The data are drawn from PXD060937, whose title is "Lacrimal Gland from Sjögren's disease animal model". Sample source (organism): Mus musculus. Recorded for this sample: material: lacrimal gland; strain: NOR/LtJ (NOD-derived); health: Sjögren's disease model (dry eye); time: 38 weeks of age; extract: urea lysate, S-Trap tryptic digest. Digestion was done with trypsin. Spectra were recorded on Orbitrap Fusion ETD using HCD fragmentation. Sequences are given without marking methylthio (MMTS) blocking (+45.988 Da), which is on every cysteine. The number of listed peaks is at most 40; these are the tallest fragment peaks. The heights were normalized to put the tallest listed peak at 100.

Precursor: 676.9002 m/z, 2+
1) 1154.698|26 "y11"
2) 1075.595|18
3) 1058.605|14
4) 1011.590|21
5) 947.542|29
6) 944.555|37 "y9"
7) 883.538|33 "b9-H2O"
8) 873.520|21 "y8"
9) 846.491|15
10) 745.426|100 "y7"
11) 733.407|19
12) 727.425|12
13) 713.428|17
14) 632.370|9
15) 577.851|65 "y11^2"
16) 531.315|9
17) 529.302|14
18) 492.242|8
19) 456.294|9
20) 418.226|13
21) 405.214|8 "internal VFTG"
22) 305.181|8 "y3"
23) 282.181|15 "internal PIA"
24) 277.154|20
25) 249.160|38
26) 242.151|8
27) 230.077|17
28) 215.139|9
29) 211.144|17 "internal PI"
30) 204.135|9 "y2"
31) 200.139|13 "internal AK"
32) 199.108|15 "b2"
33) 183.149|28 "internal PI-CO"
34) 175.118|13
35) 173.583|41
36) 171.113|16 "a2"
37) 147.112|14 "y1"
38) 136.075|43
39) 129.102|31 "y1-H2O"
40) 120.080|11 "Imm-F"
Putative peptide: PTPIAKPPVFTGK
Conf.: 99%
Mods: none
Molecular formula: C65H105N15O16
Theoretical neutral mass: 1351.7864 Da
Precursor mass error: -0.4 ppm
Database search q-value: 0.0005
Source protein: Lipoamide acyltransferase component of branched-chain alpha-keto acid dehydrogenase complex, mitochondrial (Dbt, P53395)
Residues: 238-250
Organism: Mus musculus
Neutral mass: 1351.786 Da
Cleavage: one end was not made by the enzyme